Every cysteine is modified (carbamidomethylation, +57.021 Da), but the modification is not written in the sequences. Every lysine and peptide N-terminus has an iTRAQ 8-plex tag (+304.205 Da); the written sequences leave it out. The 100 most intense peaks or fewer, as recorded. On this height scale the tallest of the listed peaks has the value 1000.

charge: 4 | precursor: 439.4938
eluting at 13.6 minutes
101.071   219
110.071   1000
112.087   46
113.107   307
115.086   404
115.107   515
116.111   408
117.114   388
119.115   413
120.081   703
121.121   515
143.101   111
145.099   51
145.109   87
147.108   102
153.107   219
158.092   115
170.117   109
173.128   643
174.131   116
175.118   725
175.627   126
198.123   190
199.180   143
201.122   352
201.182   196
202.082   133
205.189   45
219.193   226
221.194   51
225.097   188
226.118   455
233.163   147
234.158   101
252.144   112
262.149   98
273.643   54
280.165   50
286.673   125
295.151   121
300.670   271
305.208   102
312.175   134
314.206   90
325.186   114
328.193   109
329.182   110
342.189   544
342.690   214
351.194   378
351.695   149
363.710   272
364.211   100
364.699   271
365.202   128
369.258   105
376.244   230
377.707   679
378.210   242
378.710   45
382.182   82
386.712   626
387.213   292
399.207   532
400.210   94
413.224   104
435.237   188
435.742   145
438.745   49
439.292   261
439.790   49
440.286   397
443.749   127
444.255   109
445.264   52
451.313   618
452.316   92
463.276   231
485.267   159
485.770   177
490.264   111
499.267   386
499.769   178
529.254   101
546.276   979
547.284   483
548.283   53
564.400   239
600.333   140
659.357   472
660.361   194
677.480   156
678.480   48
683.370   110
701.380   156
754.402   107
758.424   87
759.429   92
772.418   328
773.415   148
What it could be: {"ASHTAPQVLFSHR": 0.99}
Molecular formula: C71[13C]7H123N24[15N]O21; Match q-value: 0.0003; Order not fixed by the main ion series: none
Matched peaks:
101.071  Q immonium
110.071  H immonium
112.087  R-NH3 immonium
113.107  reporter ion
115.107  reporter ion
116.111  reporter ion
117.114  reporter ion
119.115  reporter ion
121.121  reporter ion
158.092  y1-NH3
175.118  y1
198.123  internal-PQ-CO
225.097  internal-SH
226.118  internal-PQ
273.643  y4 2+
295.151  y2-NH3
300.670  b3 2+
305.208  cleaved tag
312.175  y2
325.186  internal-PQV
342.189  b4-H2O 2+
342.690  b4-H2O 2+ iso1
351.194  b4 2+
351.695  b4 2+ iso1
376.244  b1
377.707  b5-H2O 2+
378.210  b5-H2O 2+ iso1
378.710  b5-H2O 2+ iso2
382.182  y3-NH3
386.712  b5 2+
387.213  b5 2+ iso1
399.207  y3
400.210  y3 iso1
435.237  b6 2+
435.742  b6 2+ iso1
443.749  y7 2+
444.255  y7 2+ iso1
445.264  b2-H2O
463.276  b2
490.264  b7-H2O 2+
499.267  b7 2+
499.769  b7 2+ iso1
529.254  y4-NH3
546.276  y4
547.284  y4 iso1
548.283  y4 iso2
600.333  b3
659.357  y5
660.361  y5 iso1
683.370  b4-H2O
701.380  b4
754.402  b5-H2O
758.424  y6
772.418  b5
773.415  b5 iso1

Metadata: The proteins were cleaved with trypsin. Measurements were performed with Q Exactive as the instrument.